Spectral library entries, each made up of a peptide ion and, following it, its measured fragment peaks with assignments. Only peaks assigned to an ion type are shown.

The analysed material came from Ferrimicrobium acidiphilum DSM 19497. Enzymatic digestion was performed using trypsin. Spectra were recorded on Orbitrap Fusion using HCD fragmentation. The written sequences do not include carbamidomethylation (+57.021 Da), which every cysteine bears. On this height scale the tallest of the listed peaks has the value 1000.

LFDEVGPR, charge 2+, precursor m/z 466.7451
```
1) {672.3320, 1000} (y6)
2) {819.4006, 467} (y7)
3) {233.1649, 410} (a2)
4) {120.0806, 307} (immonium F)
5) {557.3051, 249} (y5)
6) {428.2620, 201} (y4)
7) {329.1934, 147} (y3)
8) {261.1600, 78} (b2)
9) {312.1673, 74} (y3-NH3)
10) {255.1452, 47} (y2-NH3)
11) {376.1875, 46} (b3)
12) {539.2935, 33} (y5-H2O)
13) {263.1027, 31} (int(FD))
14) {245.0769, 30} (int(DE))
15) {411.2365, 27} (y4-NH3)
16) {175.1191, 26} (y1)
17) {655.3116, 23} (y6-NH3)
18) {392.1465, 22} (int(FDE))
19) {272.1718, 22} (y2)
20) {654.3212, 19} (y6-H2O)
21) {344.1457, 16} (int(DEV))
22) {801.3855, 16} (y7-H2O)
23) {505.2321, 14} (b4)
24) {235.1085, 12} (int(FD-CO))
```
Match confidence: high, 99%

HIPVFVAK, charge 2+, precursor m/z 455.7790
```
1) {660.4104, 1000} (y6)
2) {223.1555, 879} (a2)
3) {251.1505, 625} (b2)
4) {110.0711, 169} (immonium H)
5) {514.3029, 120} (int(PVFVA))
6) {443.2674, 120} (int(PVFV))
7) {464.2875, 115} (y4)
8) {344.1975, 108} (int(PVF))
9) {773.4875, 82} (y7)
10) {594.3370, 81} (b5)
11) {129.1020, 74} (y1-H2O)
12) {130.0862, 65} (y1-NH3)
13) {218.1512, 64} (y2)
14) {147.1129, 60} (y1)
15) {317.2168, 47} (y3)
```
Match confidence: high, 99%

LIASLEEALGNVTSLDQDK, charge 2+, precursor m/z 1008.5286
```
1) {1076.5254, 1000} (y10)
2) {1189.6067, 428} (y11)
3) {1519.7336, 304} (y14 isotope)
4) {1260.6495, 299} (y12)
5) {827.4502, 290} (b8)
6) {1389.6877, 270} (y13)
7) {806.3930, 260} (y7)
8) {1518.7291, 255} (y14)
9) {705.3436, 228} (y6)
10) {1019.5030, 219} (y9)
11) {505.2265, 202} (y4)
12) {756.4133, 147} (b7)
13) {905.4619, 138} (y8)
14) {809.4481, 114} (b8-H2O)
15) {940.5466, 106} (b9)
16) {367.2367, 98} (b4-H2O)
17) {1210.6627, 89} (b12)
18) {1789.8856, 89} (y17)
19) {227.1751, 81} (b2)
20) {1059.5027, 73} (y10-NH3)
21) {385.2459, 69} (b4)
22) {1718.8339, 69} (y16)
23) {199.1803, 68} (a2)
24) {618.3067, 66} (y5)
25) {390.1985, 65} (y3)
26) {1000.0341, 64} (parent-NH3^2)
27) {298.2122, 61} (b3)
28) {480.3218, 56} (b5-H2O)
29) {738.4117, 56} (b7-H2O)
30) {498.3372, 43} (b5)
```
Match confidence: high, 99%